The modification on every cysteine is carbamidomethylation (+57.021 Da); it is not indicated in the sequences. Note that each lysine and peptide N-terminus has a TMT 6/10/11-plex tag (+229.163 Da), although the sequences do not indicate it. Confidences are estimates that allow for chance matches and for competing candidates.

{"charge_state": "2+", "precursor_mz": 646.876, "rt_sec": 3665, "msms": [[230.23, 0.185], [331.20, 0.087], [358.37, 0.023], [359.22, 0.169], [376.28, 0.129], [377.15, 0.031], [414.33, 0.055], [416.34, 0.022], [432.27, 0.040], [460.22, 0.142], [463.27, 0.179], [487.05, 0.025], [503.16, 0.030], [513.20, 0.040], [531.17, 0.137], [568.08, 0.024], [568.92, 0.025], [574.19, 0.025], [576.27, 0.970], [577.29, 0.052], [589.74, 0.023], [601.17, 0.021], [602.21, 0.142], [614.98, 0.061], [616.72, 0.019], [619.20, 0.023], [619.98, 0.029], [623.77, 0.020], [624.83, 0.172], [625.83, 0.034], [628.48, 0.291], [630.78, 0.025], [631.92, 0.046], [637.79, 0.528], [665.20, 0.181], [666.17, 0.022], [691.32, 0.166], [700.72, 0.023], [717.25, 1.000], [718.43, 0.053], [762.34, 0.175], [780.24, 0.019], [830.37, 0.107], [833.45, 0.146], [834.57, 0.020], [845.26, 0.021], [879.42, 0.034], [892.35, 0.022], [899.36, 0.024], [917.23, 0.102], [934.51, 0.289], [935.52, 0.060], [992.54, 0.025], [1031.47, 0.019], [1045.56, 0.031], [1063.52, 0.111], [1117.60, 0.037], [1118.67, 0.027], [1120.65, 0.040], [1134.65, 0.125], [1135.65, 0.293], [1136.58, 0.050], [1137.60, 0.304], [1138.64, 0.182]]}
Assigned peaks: 376.28 y1 +K | 463.27 y2 +S | 576.27 y3 +L | 691.32 y4 +D | 762.34 y5 +A | 833.45 y6 +A | 934.51 y7 +T | 460.22 b2 +ET | 531.17 b3 +A | 602.21 b4 +A | 717.25 b5 +D | 830.37 b6 +L | 513.20 b3-H2O | 899.36 b7-H2O | 331.20 a1 | 432.27 a2 | 503.16 a3 | 359.22 b1 or y1-NH3 | 637.79 p-H2O 2+ | 377.15 y1 isotope | 577.29 y3 isotope | 718.43 b5 isotope | 834.57 y6 isotope | 935.52 y7 isotope
Best hit: ETAADLSK, probability 0.99
Theoretical neutral mass: 1291.7389 Da | Share of listed intensity explained: 63% | Bond coverage: 7 of 7 | Source protein: Intraflagellar transport protein 57 (PAPYR_6447, A0ABQ8UKD1) | Position in protein: 350-357 | Organism: Paratrimastix pyriformis | Neutral mass: 1291.737 Da | Order not shown by the fragments: none

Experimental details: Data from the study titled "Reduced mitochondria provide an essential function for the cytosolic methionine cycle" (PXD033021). Organism: Paratrimastix pyriformis. Sample conditions: material: cells; tmt channels: differential centrifugation subcellular fractions (LOPIT). Digestion protease: trypsin. Data were collected with CID fragmentation on Orbitrap Fusion. Low-resolution MS/MS; allow 0.5 m/z on fragment masses.